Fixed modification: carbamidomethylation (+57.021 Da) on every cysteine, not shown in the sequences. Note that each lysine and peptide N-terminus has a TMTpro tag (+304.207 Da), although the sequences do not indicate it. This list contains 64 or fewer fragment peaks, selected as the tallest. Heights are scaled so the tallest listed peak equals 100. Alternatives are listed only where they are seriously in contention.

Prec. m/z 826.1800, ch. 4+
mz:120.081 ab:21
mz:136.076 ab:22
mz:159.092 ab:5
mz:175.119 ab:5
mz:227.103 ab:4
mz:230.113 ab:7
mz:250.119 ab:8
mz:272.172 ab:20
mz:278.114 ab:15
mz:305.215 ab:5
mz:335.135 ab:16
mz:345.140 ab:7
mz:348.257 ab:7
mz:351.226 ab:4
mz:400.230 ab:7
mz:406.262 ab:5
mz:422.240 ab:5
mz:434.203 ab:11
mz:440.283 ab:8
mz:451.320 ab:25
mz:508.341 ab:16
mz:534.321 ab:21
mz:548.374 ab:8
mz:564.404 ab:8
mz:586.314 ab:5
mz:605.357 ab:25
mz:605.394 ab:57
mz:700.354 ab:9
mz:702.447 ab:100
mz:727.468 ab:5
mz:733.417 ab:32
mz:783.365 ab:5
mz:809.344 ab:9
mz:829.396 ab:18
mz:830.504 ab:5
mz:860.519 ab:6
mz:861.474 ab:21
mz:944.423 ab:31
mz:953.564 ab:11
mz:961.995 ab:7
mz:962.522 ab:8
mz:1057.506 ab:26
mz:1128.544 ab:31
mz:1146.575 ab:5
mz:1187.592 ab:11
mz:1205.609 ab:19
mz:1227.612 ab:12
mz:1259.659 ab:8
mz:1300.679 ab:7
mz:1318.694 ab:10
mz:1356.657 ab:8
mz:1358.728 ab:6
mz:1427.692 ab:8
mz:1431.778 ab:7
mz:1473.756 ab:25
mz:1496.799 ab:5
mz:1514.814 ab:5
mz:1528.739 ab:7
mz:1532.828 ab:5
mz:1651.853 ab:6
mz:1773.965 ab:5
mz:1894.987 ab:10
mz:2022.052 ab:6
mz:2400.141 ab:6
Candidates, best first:
* TQAQQTQDLLTQLTAEVAIDENWQPR, probability 0.99
Theoretical neutral mass: 3300.6911 Da; Share of listed intensity explained: 46%; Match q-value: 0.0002; Organism: Rattus norvegicus
Matched peaks: [(175.119, "y1"), (272.172, "y2"), (400.230, "y3"), (586.314, "y4"), (700.354, "y5"), (829.396, "y6"), (944.423, "y7"), (1057.506, "y8"), (1128.544, "y9"), (1227.612, "y10"), (1356.657, "y11"), (1427.692, "y12"), (1528.739, "y13"), (406.262, "b1"), (534.321, "b2"), (605.357, "b3"), (733.417, "b4"), (861.474, "b5"), (962.522, "b6"), (1205.609, "b8"), (1318.694, "b9"), (1431.778, "b10"), (1532.828, "b11"), (1773.965, "b13"), (1187.592, "b8-H2O"), (1300.679, "b9-H2O"), (1514.814, "b11-H2O"), (230.113, "int. QT"), (345.140, "int. TQD"), (159.092, "immonium W"), (305.215, "whole tag")]

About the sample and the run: The material is from Rattus norvegicus. Conditions of this sample: material: hippocampus; time: aged (70 weeks old at start); tmt mix: ethanol gavage and water gavage rats; fraction: 23. Digestion: trypsin. Instrument for these spectra: Q Exactive HF.